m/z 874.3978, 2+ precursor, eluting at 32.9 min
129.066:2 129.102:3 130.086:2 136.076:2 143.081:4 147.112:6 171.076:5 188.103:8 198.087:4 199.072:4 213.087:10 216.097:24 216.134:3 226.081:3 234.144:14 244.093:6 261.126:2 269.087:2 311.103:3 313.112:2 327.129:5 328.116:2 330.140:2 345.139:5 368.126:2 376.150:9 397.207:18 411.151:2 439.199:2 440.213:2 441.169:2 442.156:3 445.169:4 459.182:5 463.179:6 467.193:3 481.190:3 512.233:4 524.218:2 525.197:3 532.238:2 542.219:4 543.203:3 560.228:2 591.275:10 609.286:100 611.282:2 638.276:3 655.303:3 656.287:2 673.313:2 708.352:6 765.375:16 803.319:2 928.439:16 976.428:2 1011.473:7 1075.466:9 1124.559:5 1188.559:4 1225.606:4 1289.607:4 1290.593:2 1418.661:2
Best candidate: NTNETLM[+15.9949]YGVPDYSK
Match confidence: near certain
Calculated monoisotopic mass: 1746.7771 Da
Error: +2.3 ppm
Bonds covered: 13 of 14
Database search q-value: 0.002
Residues the ladder does not order: N1-T2
Peak identities: {"y1": 147.112, "y2": 234.144, "y3": 397.207, "y4": 512.233, "y5": 609.286, "y6": 708.352, "y7": 765.375, "y8": 928.439, "y9": 1075.466, "y10": 1188.559, "y11": 1289.607, "b2": 216.097, "b3": 330.140, "b4": 459.182, "b5": 560.228, "b6": 673.313, "y1-18": 129.102, "y1-17": 130.086, "y2-18": 216.134, "y5-18": 591.275, "y9-64": 1011.473, "y10-64": 1124.559, "y11-64": 1225.606, "b2-18": 198.087, "b2-17": 199.072, "b3-17": 313.112, "b4-18": 441.169, "b4-17": 442.156, "b5-18": 542.219, "b5-17": 543.203, "b6-18": 655.303, "b6-17": 656.287, "b7-17": 803.319, "b9-64": 976.428, "a2": 188.103, "a5": 532.238, "int. PD": 213.087, "int. NE-18": 226.081, "int. NE": 244.093, "int. LM[+15.9949]": 261.126, "int. M[+15.9949]Y": 311.103, "int. TNE-18": 327.129, "int. TNE": 345.139, "int. M[+15.9949]YG": 368.126, "int. PDY": 376.150, "int. PDYS": 463.179, "int. M[+15.9949]YGV": 467.193, "Imm-Y": 136.076}

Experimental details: Protease used: trypsin. Acquisition details: instrument Q Exactive, fragmentation HCD.